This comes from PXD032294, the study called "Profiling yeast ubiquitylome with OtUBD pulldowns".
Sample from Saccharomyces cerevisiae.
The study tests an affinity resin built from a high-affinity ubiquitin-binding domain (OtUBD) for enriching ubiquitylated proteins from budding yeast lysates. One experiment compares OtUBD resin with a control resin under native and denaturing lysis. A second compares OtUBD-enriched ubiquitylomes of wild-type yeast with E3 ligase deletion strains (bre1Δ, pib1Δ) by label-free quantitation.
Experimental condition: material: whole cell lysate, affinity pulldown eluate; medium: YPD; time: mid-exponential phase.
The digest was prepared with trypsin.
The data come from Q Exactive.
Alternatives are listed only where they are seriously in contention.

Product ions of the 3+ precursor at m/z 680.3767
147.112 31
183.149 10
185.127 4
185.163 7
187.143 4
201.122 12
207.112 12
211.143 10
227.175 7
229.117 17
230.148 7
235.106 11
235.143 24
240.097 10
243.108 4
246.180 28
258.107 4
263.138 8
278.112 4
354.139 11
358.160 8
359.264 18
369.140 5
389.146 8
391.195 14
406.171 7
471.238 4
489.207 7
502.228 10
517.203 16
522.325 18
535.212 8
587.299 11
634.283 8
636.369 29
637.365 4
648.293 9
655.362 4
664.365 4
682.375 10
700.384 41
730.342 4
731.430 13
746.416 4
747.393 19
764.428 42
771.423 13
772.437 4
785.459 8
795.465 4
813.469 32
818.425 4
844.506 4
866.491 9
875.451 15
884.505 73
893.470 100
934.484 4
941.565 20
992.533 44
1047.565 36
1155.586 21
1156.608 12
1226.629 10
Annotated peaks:
| m/z | ion |
|---|---|
| 147.112 | y1 +K |
| 246.180 | y2 +V |
| 359.264 | y3 +L |
| 522.325 | y4 +Y |
| 636.369 | y5 +N |
| 764.428 | y6 +Q |
| 893.470 | y7 +E |
| 992.533 | y8 +V |
| 1155.586 | y9 +Y |
| 1226.629 | y10 +A |
| 230.148 | b2 +TK |
| 587.299 | b5 +VEE |
| 700.384 | b6 +L |
| 813.469 | b7 +L |
| 884.505 | b8 +A |
| 1047.565 | b9 +Y |
| 747.393 | y6-NH3 |
| 875.451 | y7-H2O |
| 682.375 | b6-H2O |
| 795.465 | b7-H2O |
| 866.491 | b8-H2O |
| 185.127 | LA internal |
| 201.122 | VE-CO internal |
| 207.112 | AY-CO internal |
| 227.175 | LL internal |
| 229.117 | VE internal |
| 235.106 | AY internal |
| 235.143 | YV-CO internal |
| 240.097 | EQ-H2O internal |
| 243.108 | QN internal |
| 258.107 | EQ internal |
| 263.138 | YV internal |
| 278.112 | NY internal |
| 358.160 | VEE internal |
| 391.195 | NYL internal |
| 406.171 | QNY internal |
| 535.212 | EQNY internal |
Possible identities:
  TKVEELLAYVEQNYLVK: 0.99
Molecular formula: C94H151N21O29 | Calculated monoisotopic mass: 2038.0987 Da | Backbone bonds with an ion: 13 of 16 | Source protein: Nuclear cap-binding protein complex subunit 1 (STO1, P34160) | Protein positions: 218-234 | Taxon: Saccharomyces cerevisiae | Neutral mass: 2038.108 Da | Order taken from the database: T1-K2, V3-E5